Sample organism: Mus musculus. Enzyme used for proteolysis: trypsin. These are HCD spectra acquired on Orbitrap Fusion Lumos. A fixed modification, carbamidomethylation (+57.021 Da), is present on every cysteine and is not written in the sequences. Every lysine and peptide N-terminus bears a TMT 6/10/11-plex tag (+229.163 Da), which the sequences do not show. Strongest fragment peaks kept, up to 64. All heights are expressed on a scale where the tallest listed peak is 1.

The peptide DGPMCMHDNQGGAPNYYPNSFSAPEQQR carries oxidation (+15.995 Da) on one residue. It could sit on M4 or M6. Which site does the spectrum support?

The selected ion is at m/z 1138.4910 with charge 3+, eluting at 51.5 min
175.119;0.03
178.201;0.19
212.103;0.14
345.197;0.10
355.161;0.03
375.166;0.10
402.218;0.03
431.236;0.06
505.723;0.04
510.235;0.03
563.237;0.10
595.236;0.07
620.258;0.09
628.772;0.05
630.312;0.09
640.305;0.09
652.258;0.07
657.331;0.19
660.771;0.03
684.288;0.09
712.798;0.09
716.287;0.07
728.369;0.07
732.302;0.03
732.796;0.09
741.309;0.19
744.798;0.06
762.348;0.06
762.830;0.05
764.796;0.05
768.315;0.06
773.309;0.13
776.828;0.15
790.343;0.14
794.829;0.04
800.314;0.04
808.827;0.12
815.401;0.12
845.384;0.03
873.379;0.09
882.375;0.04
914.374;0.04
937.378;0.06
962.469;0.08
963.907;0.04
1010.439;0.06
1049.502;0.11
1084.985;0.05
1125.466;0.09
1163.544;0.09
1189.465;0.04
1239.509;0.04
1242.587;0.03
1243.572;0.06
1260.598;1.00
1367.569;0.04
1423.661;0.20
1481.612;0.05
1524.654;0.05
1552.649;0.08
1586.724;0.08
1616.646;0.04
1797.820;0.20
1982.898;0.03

DGPMCM[Oxidation]HDNQGGAPNYYPNSFSAPEQQR, modified at M6. A modification at M6 accounts for b4 at 630.312 and b5 at 790.343, whereas one at M4 does not.

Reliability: confident
Peak identities: y1 175.12, int PN 212.10, b1 345.20, int PEQ 355.16, int PNY 375.17, b2 402.22, y3 431.24, b8(2+) 595.24, b4 630.31, y5-17 640.31, b9(2+) 652.26, y5 657.33, b10(2+) 716.29, y6 728.37, b11(2+) 744.80, a5 762.35, b12-17(2+) 764.80, b12(2+) 773.31, b5 790.34, b13-17(2+) 800.31, b13(2+) 808.83, y7 815.40, b6-64 873.38, b15(2+) 914.37, b6 937.38, y8 962.47, b7-64 1010.44, y9 1049.50, b8-64 1125.47, y10 1163.54, b8 1189.47, b9-64 1239.51, y11-18 1242.59, y11-17 1243.57, y11 1260.60, b10-64 1367.57, y12 1423.66, b12-64 1481.61, b13-64 1552.65, y13 1586.72, b13 1616.65, y15 1797.82, y18 1982.90